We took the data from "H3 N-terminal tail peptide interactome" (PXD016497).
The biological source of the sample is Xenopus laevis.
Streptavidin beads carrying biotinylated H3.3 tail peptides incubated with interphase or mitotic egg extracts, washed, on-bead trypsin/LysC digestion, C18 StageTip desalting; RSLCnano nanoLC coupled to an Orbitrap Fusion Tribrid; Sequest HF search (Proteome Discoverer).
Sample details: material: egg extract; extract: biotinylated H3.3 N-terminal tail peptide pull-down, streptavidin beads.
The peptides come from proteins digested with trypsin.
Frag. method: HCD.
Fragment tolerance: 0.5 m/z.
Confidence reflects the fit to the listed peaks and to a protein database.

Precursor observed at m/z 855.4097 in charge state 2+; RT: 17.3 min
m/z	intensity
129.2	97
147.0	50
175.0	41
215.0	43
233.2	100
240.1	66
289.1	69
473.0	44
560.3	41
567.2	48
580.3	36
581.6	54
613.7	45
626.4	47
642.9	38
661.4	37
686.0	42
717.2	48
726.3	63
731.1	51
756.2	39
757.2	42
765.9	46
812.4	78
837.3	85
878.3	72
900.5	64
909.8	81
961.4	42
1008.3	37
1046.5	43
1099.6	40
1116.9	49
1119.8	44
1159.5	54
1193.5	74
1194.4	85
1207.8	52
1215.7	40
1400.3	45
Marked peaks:
y1+ +R 175.0
y3+ +GG 289.1
y5+ +YD 567.2
y8+ +PVD 878.3
y11+ +GEE 1193.5
y12++ +K 661.4
a2+ 233.2
Candidate: IFQKGEEPVDYDGGR
How sure: 0.90
Elemental formula: C75H112N20O26
Precursor mass error: -0.5 ppm
Cleavages seen: 6 of 14
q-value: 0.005
Precursor neutral mass: 1708.805 Da
Order not shown by the fragments: I1-Q3, G5-E7, P8-D10, Y11-D12